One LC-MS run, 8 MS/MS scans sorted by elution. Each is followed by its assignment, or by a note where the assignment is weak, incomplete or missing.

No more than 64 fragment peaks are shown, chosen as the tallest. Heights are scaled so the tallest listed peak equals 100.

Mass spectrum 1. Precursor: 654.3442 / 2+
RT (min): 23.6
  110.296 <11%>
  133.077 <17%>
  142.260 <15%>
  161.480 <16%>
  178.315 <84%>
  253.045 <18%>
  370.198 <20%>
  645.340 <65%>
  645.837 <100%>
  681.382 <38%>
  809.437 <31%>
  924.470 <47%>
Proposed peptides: {"QAALDQHIQQR": 0.90}
PTMs: none; Formula: C54H90N20O18; Share of listed intensity explained: 61%
Ion assignments:
ion	m/z
parent-NH3++	645.837
parent-H2O++	645.340
y7	924.470
y5	681.382
y6	809.437

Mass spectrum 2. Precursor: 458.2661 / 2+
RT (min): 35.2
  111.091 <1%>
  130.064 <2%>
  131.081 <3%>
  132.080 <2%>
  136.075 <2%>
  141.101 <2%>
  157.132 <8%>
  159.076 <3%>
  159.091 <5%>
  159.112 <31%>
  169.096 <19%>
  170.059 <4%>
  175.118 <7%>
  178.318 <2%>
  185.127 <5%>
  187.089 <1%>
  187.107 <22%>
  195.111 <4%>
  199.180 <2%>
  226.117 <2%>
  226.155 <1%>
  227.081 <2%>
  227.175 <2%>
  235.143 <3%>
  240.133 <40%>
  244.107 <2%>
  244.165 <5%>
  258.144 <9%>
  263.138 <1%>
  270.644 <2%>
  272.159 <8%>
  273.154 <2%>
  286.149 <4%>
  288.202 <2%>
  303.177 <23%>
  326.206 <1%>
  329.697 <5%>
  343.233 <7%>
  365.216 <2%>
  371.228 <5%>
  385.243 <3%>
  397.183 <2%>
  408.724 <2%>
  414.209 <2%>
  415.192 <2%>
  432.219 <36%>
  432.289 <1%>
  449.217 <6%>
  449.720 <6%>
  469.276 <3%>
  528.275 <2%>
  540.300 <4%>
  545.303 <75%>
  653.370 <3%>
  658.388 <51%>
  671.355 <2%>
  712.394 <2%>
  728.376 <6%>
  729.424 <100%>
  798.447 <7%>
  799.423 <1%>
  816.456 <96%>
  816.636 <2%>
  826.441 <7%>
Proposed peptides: {"VSALLEQR": 0.99}
PTMs: none; Formula: C39H70N12O13; Share of listed intensity explained: 86%
Ion assignments:
ion	m/z
y6	729.424
y7	816.456
y4	545.303
y5	658.388
b3-H2O	240.133
y3	432.219
a2	159.112
y2	303.177
b2	187.107
b2-H2O	169.096
b3	258.144
int(AL-CO)	157.132
int(SAL)	272.159
y7-H2O	798.447
y1	175.118
a4	343.233
int(AL)	185.127
b4	371.228
y5++	329.697
y2-NH3	286.149
int(SA-CO)	131.081
int(SA)	159.076
int(SALL)	385.243
y4-NH3	528.275
y4++	273.154
y3-NH3	415.192
y3-H2O	414.209
int(LL-CO)	199.180
y6++	365.216
int(LL)	227.175
y6-NH3	712.394
y7-NH3	799.423

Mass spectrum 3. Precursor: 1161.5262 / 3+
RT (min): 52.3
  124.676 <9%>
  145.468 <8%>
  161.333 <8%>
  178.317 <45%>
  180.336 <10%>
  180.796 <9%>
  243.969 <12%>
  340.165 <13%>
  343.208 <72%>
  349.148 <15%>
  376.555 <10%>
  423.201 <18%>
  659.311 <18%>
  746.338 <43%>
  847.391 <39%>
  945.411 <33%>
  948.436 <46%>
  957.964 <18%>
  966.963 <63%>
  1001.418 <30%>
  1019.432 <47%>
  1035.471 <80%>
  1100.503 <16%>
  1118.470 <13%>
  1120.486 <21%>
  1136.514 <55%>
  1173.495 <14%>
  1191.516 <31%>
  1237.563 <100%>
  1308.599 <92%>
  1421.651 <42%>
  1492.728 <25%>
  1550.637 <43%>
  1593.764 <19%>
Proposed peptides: {"YGQPEDETVTATEEPGNATALATTSTTSSNDPAR": 0.90}
PTMs: none; Formula: C142H224N40O62; Share of listed intensity explained: 78%
Ion assignments:
ion	m/z
y12	1237.563
y13	1308.599
y10	1035.471
y3	343.208
y20++	966.963
y11	1136.514
b9	1019.432
y9	948.436
y7	746.338
b14	1550.637
y8	847.391
b11	1191.516
b9-H2O	1001.418
y15	1492.728
b10	1120.486
y16	1593.764
y6	659.311
y20-H2O++	957.964
b3	349.148
b11-H2O	1173.495

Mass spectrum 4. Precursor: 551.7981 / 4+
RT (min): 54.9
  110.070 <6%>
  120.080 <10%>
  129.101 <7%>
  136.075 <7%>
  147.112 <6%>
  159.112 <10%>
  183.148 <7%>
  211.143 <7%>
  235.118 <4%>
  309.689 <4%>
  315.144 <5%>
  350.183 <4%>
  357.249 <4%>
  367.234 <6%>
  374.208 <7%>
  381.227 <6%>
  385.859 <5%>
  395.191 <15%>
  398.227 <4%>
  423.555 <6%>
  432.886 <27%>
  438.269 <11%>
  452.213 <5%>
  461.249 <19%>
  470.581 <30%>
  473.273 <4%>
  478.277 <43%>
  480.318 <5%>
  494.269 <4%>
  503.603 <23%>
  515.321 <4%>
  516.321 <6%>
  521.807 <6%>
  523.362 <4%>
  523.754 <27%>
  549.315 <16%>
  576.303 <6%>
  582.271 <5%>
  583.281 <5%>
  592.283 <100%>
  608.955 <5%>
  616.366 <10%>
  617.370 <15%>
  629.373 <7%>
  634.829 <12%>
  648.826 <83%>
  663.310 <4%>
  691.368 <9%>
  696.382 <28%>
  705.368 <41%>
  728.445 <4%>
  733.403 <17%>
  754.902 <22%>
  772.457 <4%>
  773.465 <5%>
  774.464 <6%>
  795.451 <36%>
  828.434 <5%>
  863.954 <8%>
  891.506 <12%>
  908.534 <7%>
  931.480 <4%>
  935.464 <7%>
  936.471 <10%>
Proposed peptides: {"LRDEGGRFDHLIVFAPPHK": 0.99}
PTMs: none; Formula: C101H154N30O26; Share of listed intensity explained: 72%
Ion assignments:
ion	m/z
b10++	592.283
b11++	648.826
y4	478.277
b12++	705.368
y7	795.451
b12+++	470.581
y6	696.382
b11+++	432.886
b9++	523.754
b13+++	503.603
b13++	754.902
y4-NH3	461.249
y5	549.315
b10+++	395.191
y8-NH3	891.506
immonium F	120.080
b15++	863.954
y1-H2O	129.101
y8	908.534
y1	147.112
immonium H	110.070
b15+++	576.303
y3	381.227
b14++	828.434
b10-H2O++	583.281
b8	931.480
int(PH)	235.118
y7++	398.227

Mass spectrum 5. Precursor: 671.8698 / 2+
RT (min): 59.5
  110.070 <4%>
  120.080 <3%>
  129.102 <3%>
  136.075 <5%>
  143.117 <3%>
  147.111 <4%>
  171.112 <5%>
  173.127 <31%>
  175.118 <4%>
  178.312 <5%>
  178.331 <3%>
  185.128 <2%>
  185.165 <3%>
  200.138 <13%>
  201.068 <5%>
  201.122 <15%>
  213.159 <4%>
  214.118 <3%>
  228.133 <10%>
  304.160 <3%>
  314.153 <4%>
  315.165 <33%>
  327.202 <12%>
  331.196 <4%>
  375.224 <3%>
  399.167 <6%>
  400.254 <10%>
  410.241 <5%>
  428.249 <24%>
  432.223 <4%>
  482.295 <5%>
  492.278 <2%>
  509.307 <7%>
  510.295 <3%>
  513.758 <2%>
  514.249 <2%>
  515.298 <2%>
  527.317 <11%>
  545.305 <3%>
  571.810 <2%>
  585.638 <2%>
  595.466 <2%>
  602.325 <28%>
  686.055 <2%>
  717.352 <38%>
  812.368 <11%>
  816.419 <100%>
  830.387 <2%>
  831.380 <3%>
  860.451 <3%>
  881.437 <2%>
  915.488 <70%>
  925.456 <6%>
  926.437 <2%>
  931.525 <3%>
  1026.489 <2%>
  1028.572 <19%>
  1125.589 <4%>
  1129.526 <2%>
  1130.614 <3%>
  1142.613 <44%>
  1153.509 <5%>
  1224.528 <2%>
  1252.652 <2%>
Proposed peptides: {"TVNLVVDGLQER": 0.99}
PTMs: none; Formula: C57H99N17O20; Share of listed intensity explained: 81%
Ion assignments:
ion	m/z
y7	816.419
y8	915.488
y10	1142.613
y6	717.352
b3	315.165
a2	173.127
y5	602.325
b4	428.249
y9	1028.572
b2	201.122
int(NL-CO)	200.138
int(VNL)	327.202
b5	527.317
int(NL)	228.133
a4	400.254
b5-H2O	509.307
b4-H2O	410.241
int(GL)	171.112
y1	175.118
int(LV)	213.159
y10-NH3	1125.589
y3	432.223
int(LV-CO)	185.165
int(GL-CO)	143.117
b5-NH3	510.295
int(VN)	214.118
y4	545.305
y2	304.160
y10++	571.810

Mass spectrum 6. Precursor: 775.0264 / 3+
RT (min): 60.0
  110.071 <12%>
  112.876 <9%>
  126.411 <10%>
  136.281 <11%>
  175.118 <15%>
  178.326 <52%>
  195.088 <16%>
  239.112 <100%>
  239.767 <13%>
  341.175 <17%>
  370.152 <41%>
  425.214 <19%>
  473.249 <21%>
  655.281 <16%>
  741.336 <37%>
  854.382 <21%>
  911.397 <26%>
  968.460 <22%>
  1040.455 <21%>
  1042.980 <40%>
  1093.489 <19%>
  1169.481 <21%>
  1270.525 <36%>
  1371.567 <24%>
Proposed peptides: {"THMLDLIQTTEEGHYESYR": 0.99}
PTMs: none; Formula: C100H151N27O35S; Share of listed intensity explained: 67%
Ion assignments:
ion	m/z
b2	239.112
b3	370.152
y17++	1042.980
y10	1270.525
y7	911.397
y11	1371.567
y16-H2O++	968.460
y8	1040.455
y6	854.382
y9	1169.481
y3	425.214
int(GH)	195.088
y1	175.118
immonium H	110.071

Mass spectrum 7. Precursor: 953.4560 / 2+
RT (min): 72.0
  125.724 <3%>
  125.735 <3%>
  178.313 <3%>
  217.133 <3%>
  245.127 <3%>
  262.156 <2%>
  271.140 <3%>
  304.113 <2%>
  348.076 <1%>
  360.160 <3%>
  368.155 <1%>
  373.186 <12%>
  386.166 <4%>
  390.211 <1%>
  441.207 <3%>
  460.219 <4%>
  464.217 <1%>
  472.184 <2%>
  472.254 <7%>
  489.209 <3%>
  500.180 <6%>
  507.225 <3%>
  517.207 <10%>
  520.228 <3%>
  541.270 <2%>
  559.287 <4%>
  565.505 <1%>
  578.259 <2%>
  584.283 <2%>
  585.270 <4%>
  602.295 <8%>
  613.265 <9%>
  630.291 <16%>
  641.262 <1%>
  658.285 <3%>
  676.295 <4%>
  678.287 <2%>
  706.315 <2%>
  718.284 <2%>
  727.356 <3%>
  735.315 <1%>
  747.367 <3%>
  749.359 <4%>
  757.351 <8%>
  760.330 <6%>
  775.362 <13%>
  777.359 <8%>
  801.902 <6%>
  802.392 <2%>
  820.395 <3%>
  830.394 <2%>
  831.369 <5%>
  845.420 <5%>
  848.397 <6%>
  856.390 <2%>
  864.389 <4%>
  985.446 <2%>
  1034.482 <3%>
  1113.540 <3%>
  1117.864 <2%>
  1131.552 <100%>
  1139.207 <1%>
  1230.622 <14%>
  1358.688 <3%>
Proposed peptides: {"SESPFQVPGLSSAVDEEK": 0.99}
PTMs: none; Formula: C82H128N20O32; Share of listed intensity explained: 60%
Ion assignments:
ion	m/z
y11	1131.552
y12	1230.622
b7	775.362
int(PFQ)	373.186
y7	777.359
b7-H2O	757.351
int(PFQV)	472.254
y15++	801.902
y7-NH3	760.330
y16++	845.420
b6	676.295
y8	864.389
int(SPFQ)	460.219
int(PF)	245.127
a7	747.367
int(PF-CO)	217.133
b6-H2O	658.285
y11-H2O	1113.540
y4	520.228
y10	1034.482
y13	1358.688
b3	304.113

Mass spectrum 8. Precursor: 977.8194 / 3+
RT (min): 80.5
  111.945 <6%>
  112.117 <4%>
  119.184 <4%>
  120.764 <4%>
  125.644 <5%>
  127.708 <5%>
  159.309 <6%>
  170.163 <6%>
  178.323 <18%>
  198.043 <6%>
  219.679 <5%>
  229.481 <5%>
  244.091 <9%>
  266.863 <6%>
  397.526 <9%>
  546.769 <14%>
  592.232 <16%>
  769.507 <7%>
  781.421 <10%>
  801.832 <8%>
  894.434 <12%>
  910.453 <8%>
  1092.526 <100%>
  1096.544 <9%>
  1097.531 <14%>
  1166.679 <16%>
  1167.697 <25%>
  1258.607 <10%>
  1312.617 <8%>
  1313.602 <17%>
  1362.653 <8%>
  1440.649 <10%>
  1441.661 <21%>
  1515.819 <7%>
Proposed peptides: {"SENNFPSLAALNPTLNGVPTSTTNTSQR": 0.60}
Ion assignments:
ion	m/z
y10	1092.526
b5	592.232
y10++	546.769
y8	894.434
b12	1258.607
y13	1362.653

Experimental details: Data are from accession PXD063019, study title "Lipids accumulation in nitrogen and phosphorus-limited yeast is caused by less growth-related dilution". The study's record names Yarrowia lipolytica and Rhodotorula toruloides. Recorded for this sample: strain: IFO0880; material: cells; method: label-free data-dependent acquisition, Orbitrap Fusion Lumos. Digestion of the proteins employed trypsin. These are HCD spectra.